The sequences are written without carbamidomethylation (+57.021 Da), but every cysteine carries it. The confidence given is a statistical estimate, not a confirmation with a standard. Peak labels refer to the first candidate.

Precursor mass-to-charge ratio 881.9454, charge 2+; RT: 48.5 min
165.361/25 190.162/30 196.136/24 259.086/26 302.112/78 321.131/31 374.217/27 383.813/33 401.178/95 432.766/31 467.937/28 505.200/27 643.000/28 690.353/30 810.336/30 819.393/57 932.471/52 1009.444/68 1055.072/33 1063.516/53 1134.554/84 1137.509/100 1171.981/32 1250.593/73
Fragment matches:
374.217 y3
690.353 y6
819.393 y7
932.471 y8
1063.516 y9
1134.554 y10
Top hit: LMAEALAMIESTQQAR (90%)
Modifications: none; Chemical formula: C73H127N21O25S2; Error: +0.5 ppm; Explained intensity: 28%; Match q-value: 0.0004; Protein: Protein kinase C theta type (PRKCQ, Q04759); Neutral mass: 1761.876 Da; Order not fixed by the main ion series: L1-L6, S11-Q13, Q14-R16

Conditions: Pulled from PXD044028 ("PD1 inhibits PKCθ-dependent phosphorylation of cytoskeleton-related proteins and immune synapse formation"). Source organism: Homo sapiens. The study asks which intracellular pathways PD1 engagement targets in primary human T cells, using phosphoproteomics and PKCθ co-immunoprecipitation. These runs are PKCθ immunoprecipitates from CD4 T cells triggered with TCR-stimulatory beads carrying PDL1 (PD1 triggering) or a control protein (TACI). Recorded for this sample: material: primary CD4 T cells; extract: anti-PKCθ immunoprecipitation. Proteins were proteolysed with trypsin.